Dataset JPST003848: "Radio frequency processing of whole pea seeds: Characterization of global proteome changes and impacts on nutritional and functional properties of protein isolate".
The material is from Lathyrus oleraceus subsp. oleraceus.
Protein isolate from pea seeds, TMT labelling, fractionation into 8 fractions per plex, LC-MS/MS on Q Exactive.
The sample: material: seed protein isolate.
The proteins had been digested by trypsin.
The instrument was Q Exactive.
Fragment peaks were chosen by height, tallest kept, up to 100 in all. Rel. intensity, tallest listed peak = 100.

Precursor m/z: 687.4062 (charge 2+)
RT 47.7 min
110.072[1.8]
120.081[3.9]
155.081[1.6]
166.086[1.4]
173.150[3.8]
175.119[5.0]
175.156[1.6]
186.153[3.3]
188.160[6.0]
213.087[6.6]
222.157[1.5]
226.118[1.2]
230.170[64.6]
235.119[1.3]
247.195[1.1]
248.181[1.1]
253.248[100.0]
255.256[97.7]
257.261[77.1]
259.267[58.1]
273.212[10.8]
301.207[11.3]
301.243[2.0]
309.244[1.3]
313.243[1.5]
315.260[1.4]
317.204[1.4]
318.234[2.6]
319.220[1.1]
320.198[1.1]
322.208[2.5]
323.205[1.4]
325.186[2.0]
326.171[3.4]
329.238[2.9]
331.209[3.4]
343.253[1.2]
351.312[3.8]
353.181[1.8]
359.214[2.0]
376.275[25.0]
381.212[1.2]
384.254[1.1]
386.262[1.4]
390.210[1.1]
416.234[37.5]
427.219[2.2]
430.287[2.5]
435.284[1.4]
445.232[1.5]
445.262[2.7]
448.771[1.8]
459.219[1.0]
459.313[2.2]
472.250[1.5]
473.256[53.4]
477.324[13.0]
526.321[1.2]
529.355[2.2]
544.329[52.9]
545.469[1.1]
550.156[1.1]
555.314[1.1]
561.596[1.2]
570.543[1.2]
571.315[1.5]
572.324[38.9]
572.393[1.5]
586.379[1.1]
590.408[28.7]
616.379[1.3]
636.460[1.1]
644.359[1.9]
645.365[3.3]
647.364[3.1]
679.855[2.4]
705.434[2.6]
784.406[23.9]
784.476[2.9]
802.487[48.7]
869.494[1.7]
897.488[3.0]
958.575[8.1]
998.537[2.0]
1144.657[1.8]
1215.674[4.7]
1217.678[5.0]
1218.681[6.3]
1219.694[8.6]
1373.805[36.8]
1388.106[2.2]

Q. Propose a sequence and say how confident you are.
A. [TMT6plex]-ADGVPDLTK[TMT6plex]
Estimated confidence: 99%

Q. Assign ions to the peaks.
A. 230.170 [cleaved tag], 473.256 [b3+], 544.329 [a4+], 802.487 [y5+], 572.324 [b4+], 416.234 [b2+], 1373.805 [p+], 590.408 [y3+], 376.275 [y1+], 784.406 [b6+], 477.324 [y2+], 301.207 [b1+], 273.212 [a1+], 958.575 [y7+], 326.171 [internal PDL], 897.488 [b7+], 784.476 [y5-H2O+], 445.262 [a3+], 705.434 [y4+], 459.313 [y2-H2O+], 427.219 [internal PDLT], 998.537 [b8+], 869.494 [a7+], 572.393 [y3-H2O+]